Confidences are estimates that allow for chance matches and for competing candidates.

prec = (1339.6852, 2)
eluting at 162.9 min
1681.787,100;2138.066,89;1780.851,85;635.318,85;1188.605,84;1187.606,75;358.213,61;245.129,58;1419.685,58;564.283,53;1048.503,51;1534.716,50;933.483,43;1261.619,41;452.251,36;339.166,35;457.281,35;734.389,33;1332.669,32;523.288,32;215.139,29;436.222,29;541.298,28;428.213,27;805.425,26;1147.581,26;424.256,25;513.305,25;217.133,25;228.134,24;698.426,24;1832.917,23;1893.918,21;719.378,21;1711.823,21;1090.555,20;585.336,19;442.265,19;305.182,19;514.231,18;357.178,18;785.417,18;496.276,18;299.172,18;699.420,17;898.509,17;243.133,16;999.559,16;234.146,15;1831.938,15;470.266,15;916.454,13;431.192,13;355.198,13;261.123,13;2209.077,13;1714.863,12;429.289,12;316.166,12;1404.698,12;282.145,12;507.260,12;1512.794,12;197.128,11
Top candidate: ELGGLAPFIVFDSANVDQAVAGAMASK
Confidence: 99%
Other candidates: -
Calculated monoisotopic mass: 2677.3422 Da; Precursor error: +5.1 ppm; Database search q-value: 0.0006; Protein's organism: Mus musculus; Observed mass: 2677.356 Da; Peptide ends: one end was not made by the enzyme
Annotation:
| m/z | ion |
|---|---|
| 215.14 | a2 |
| 217.13 | PF-CO internal |
| 228.13 | LGG internal |
| 234.15 | y2 |
| 243.13 | b2 |
| 245.13 | PF internal |
| 282.15 | b3-H2O |
| 299.17 | QAV internal |
| 305.18 | y3 |
| 316.17 | APF internal |
| 339.17 | b4-H2O |
| 357.18 | b4 |
| 358.21 | PFI internal |
| 436.22 | y4 |
| 442.27 | a5 |
| 452.25 | b5-H2O |
| 457.28 | PFIV internal |
| 470.27 | b5 |
| 507.26 | y5 |
| 513.31 | a6 |
| 523.29 | b6-H2O |
| 541.30 | b6 |
| 564.28 | y6 |
| 635.32 | y7 |
| 719.38 | PFIVFD internal |
| 734.39 | y8 |
| 785.42 | b8 |
| 805.43 | y9 |
| 898.51 | b9 |
| 916.45 | y10-NH3 |
| 933.48 | y10 |
| 1048.50 | y11 |
| 1147.58 | y12 |
| 1261.62 | y13 |
| 1332.67 | y14 |
| 1419.69 | y15 |
| 1534.72 | y16 |
| 1681.79 | y17 |
| 1780.85 | y18 |
| 1893.92 | y19 |
| 2138.07 | y21 |
| 2209.08 | y22 |

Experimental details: Material from Mus musculus was analysed. Sample details: genotype: wild type. Proteolysis: trypsin. Peptides were fragmented with HCD and the spectra were recorded on Q Exactive Plus.